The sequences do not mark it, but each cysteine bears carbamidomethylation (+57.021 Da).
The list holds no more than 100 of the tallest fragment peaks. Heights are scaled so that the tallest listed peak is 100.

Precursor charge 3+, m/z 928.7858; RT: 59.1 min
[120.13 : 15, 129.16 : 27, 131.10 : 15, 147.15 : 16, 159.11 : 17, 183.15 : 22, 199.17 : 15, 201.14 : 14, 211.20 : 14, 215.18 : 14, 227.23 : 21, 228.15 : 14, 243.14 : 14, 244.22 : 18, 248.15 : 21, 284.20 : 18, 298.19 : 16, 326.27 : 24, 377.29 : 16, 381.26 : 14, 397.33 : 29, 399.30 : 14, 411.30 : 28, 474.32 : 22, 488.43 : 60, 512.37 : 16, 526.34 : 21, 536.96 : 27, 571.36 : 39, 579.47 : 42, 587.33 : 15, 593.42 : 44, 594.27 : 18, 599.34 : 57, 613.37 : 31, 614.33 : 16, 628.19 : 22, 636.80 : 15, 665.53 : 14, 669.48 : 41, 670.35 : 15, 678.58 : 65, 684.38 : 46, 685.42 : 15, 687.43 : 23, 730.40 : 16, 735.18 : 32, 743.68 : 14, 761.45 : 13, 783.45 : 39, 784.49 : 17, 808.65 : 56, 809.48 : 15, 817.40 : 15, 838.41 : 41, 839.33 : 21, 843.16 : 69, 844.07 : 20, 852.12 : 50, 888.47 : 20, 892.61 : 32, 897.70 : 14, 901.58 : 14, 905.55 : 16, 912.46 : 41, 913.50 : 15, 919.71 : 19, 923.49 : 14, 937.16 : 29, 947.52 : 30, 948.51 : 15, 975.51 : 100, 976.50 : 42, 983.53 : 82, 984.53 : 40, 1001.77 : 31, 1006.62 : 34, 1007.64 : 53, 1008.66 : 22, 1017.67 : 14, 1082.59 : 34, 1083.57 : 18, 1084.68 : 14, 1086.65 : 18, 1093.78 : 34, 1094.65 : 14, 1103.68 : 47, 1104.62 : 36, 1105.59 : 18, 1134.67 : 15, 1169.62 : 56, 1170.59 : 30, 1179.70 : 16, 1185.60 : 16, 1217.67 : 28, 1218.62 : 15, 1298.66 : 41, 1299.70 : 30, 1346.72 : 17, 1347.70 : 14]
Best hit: SASSEHPAAHPLSTLESVAEVASDYTK
Est. probability: 99%
PTMs: none; Chemical formula: C119H186N32O45; Explained intensity: 53%; Cleavages seen: 20 of 26
Annotation:
975.51 → b10
983.53 → y9
488.43 → b10++
599.34 → b6
808.65 → b16++
1169.62 → y11
852.12 → b17++
684.38 → y6
593.42 → b12++
976.50 → b10 isotope
1298.66 → y12
838.41 → b9
912.46 → y8
984.53 → y9 isotope
783.45 → y7
1082.59 → y10
1093.78 → y21++
892.61 → b18-H2O++
613.37 → y5
1001.77 → b20++
1170.59 → y11 isotope
1299.70 → y12 isotope
937.16 → b19++
411.30 → y3
536.96 → b11++
129.16 → y1-H2O
687.43 → b14++
839.33 → b9 isotope
526.34 → y4
248.15 → y2
1083.57 → y10 isotope
1086.65 → b22++
159.11 → b2
784.49 → y7 isotope
147.15 → y1
905.55 → y17++
614.33 → y5 isotope
1185.60 → b12
685.42 → y6 isotope
131.10 → a2
636.80 → b13++
913.50 → y8 isotope
901.58 → b18++

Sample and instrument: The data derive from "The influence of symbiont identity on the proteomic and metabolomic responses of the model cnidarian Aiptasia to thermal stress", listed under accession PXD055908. Sample source (organism): Exaiptasia diaphana. The sample: material: host tissue fraction (symbionts removed). Enzymatic digestion was performed using trypsin. Acquired on Orbitrap Fusion Lumos with HCD. Expect fragment mass errors of up to 0.5 m/z.